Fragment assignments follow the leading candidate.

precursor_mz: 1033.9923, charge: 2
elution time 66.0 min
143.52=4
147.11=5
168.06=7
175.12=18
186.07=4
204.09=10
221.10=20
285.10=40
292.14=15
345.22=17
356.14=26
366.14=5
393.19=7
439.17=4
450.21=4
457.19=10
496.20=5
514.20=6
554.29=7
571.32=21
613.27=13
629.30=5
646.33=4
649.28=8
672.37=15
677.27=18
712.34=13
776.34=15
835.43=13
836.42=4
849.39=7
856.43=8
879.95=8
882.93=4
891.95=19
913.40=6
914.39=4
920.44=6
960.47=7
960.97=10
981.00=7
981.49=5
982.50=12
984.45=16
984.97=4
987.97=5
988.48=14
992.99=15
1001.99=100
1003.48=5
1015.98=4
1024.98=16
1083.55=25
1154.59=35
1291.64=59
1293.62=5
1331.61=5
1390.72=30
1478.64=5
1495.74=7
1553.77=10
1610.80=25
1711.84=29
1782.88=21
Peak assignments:
- 175.12: y1
- 345.22: y3
- 571.32: y5
- 672.37: y6
- 835.43: y7
- 982.50: y8
- 1083.55: y9
- 1154.59: y10
- 1291.64: y11
- 646.33: y11^2
- 1390.72: y12
- 1553.77: y13
- 1610.80: y14
- 1711.84: y15
- 856.43: y15^2
- 1782.88: y16
- 891.95: y16^2
- 960.47: y17^2
- 285.10: b2
- 356.14: b3
- 457.19: b4
- 514.20: b5
- 677.27: b6
- 776.34: b7
- 913.40: b8
- 554.29: y5-17
- 882.93: y16-18^2
- 221.10: b2-64
- 292.14: b3-64
- 393.19: b4-64
- 439.17: b4-18
- 450.21: b5-64
- 496.20: b5-18
- 613.27: b6-64
- 712.34: b7-64
- 920.44: b9-64
- 1331.61: b12-64
- 1478.64: b13-18
- 649.28: a6
- 1001.99: p-64^2
- 1024.98: p-18^2
- 960.97: y17^2+i
Match: M(+15.99)HATGYVHATFYTPEGLR
Confidence in the match: confident
Competing matches: none found
Precursor error: +1.0 ppm
Share of listed intensity explained: 83%
Protein match: Diamine oxidase [copper-containing] (AOC1, P19801)
Order taken from the database: P14-E15, G16-L17

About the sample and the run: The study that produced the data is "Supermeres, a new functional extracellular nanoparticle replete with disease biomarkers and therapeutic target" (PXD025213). The analysed material came from Homo sapiens. For digestion, trypsin was used. Peptides were fragmented with HCD and the spectra were recorded on Q Exactive Plus.